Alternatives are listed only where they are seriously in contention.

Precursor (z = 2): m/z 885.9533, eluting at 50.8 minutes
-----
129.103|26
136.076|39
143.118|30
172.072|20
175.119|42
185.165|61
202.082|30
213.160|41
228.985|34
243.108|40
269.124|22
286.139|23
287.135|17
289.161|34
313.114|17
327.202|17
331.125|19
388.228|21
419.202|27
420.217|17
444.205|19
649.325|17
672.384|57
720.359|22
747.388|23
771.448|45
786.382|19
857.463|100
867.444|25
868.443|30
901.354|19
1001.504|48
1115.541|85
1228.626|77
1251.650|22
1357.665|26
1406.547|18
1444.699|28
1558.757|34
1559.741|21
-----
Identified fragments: 175.119 [y(1)]; 289.161 [y(2)]; 388.228 [y(3)]; 672.384 [y(6)]; 771.448 [y(7)]; 1001.504 [y(9)]; 1115.541 [y(10)]; 1228.626 [y(11)]; 1357.665 [y(12)]; 1444.699 [y(13)]; 1558.757 [y(14)]; 213.160 [b(2)]; 327.202 [b(3)]; 185.165 [a(2)]; 172.072 [int GN]; 202.082 [int NS]; 313.114 [int NSE-H2O]; 331.125 [int NSE]; 444.205 [int NSEL]
Best candidate: IVNSELNDDVGNLVNR, almost certain, 99%
PTMs: none
Chemical formula: C73H123N23O28
Theoretical neutral mass: 1769.8908 Da
Intensity explained: 55%
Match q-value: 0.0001
Order not fixed by the main ion series: I1-V2, G11-L13

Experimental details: Sample details: organism: Metallosphaera javensis; material: whole cells; treatment: none (host monoculture). Digest: trypsin. These are HCD spectra acquired on Orbitrap Exploris 480.